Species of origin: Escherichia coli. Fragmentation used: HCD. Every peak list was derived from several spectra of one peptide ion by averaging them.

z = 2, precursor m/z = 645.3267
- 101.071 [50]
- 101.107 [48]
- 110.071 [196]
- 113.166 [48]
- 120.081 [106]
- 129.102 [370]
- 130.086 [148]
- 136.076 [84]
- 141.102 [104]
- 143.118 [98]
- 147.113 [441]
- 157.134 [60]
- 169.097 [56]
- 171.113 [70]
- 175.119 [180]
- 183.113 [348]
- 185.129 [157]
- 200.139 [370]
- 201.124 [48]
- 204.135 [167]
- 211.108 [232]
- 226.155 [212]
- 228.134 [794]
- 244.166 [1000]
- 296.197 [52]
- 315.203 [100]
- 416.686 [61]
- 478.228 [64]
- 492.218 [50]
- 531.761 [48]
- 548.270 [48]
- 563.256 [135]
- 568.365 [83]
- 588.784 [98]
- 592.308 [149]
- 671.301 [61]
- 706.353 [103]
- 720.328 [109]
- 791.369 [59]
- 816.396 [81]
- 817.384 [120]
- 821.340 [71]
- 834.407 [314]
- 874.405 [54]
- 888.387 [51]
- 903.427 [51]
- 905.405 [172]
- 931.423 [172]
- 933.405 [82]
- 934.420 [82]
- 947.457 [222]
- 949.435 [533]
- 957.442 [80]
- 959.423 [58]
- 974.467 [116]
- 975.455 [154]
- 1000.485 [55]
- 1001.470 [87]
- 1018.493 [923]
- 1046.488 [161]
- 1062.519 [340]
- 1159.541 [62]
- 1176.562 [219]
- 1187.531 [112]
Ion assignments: 101.071 is Q immonium | 101.107 is K immonium | 129.102 is y_1-18 | 130.086 is y_1-17 | 141.102 is int(AP-28) | 147.113 is y_1 | 169.097 is int(AP) | 200.139 is a_2 | 211.108 is b_2-17 | 226.155 is y_2-18 | 228.134 is b_2 | 244.166 is y_2 | 315.203 is y_3 | 478.228 is b_4 | 531.761 is y_10^2+ | 588.784 is y_11^2+ | 720.328 is b_6 | 817.384 is b_7 | 874.405 is b_8 | 931.423 is y_9-18 | 947.457 is a_9 | 949.435 is y_9 | 957.442 is b_9-18 | 975.455 is b_9 | 1018.493 is a_10 | 1046.488 is b_10 | 1062.519 is y_10 | 1159.541 is y_11-17 | 1176.562 is y_11
Sequence: LNIDQNPGTAPK, carrying a sodium ion in place of a proton (+21.982 Da) at an undetermined site
Probability: 99%
Other possibilities: n/a
Species: Escherichia coli